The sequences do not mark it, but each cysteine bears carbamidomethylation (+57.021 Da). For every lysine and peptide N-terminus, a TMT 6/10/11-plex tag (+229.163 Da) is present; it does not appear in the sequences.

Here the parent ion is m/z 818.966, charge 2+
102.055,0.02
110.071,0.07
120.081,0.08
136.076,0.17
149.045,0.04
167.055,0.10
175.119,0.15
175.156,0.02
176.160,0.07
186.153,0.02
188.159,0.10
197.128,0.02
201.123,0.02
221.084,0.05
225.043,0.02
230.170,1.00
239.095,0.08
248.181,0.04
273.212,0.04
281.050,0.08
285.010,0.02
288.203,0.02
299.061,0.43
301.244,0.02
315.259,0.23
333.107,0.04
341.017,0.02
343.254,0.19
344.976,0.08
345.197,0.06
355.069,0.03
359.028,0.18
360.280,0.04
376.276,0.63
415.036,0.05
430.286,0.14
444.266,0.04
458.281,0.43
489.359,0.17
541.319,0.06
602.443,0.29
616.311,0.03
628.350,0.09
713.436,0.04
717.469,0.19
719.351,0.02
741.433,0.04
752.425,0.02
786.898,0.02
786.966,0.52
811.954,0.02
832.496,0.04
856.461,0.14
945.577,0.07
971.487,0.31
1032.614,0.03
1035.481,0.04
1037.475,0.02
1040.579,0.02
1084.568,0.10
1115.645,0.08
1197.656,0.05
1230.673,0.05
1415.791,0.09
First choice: IDM[Oxidation]SLDDIIK
ID confidence: 99%
PTMs: oxidation on M3
Chemical formula: C66[13C]8H127N13[15N]2O23S
Intensity explained: 66%
Bond coverage: 9 of 9
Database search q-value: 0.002
Source protein: UAP56-interacting factor (Fyttd1, Q91Z49)
Ions assigned: 230.170 is cleaved tag, 376.276 is y1, 786.966 is precursor-CH4SO^2+, 458.281 is b2, 971.487 is b7-CH4SO, 602.443 is y3, 315.259 is a1, 343.254 is b1, 717.469 is y4, 489.359 is y2, 430.286 is a2, 856.461 is b6-CH4SO, 1084.568 is b8-CH4SO, 628.350 is b4-CH4SO, 1115.645 is y8-CH4SO, 945.577 is y6, 541.319 is b3-CH4SO, 1230.673 is y9-CH4SO, 1197.656 is b9-CH4SO, 741.433 is b5-CH4SO, 832.496 is y5, 1035.481 is b7, 1032.614 is y7

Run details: Taxonomy: Mus musculus. Conditions of this sample: strain: C57BL/6 background; material: tibialis anterior muscle; health: mixed: healthy and Duchenne muscular dystrophy models; time: 16 weeks of age; multiplexed genotypes: wild type, mdx, mdx52 (3 mice each); fraction: IEF fraction 12. Digested with trypsin. Measured on Q Exactive (HCD).